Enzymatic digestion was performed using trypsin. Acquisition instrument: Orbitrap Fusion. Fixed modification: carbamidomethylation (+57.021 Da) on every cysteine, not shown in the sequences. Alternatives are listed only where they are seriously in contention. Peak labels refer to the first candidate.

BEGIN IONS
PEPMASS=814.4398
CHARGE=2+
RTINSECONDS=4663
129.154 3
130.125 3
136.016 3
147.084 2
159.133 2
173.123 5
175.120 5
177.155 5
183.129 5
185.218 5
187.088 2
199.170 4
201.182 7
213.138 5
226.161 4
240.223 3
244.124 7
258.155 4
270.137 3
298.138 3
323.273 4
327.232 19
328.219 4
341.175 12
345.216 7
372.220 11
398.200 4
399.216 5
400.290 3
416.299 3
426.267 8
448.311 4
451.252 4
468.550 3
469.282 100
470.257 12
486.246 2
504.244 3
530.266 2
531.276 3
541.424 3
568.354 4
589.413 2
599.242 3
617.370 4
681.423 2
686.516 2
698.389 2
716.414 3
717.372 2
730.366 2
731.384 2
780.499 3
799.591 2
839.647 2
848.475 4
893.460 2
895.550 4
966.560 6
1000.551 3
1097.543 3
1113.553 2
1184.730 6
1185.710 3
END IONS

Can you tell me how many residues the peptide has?
Length: 16 residues.

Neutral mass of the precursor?
Subtract 1.00728 from the m/z and multiply the result by 2: 1626.865 Da.

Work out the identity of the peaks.
469.282 y4, 372.220 y3, 244.124 b3, 966.560 y9, 568.354 y5, 258.155 y2-NH3, 895.550 y8, 531.276 b6, 780.499 y7, 681.423 y6

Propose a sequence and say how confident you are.
1. SGVTVSMADVLVPPQK (confidence 99%)

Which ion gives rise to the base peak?
Peak at m/z 469.282, assigned y4: the last 4 residues (PPQK), charge 1+.

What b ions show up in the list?
b3 and b6.

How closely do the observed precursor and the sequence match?
Error in ppm: 0.0 (calculated m/z 814.4398).

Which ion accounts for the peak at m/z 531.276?
m/z 531.276 is identified as b6, representing the first 6 residues (SGVTVS), charge 1+.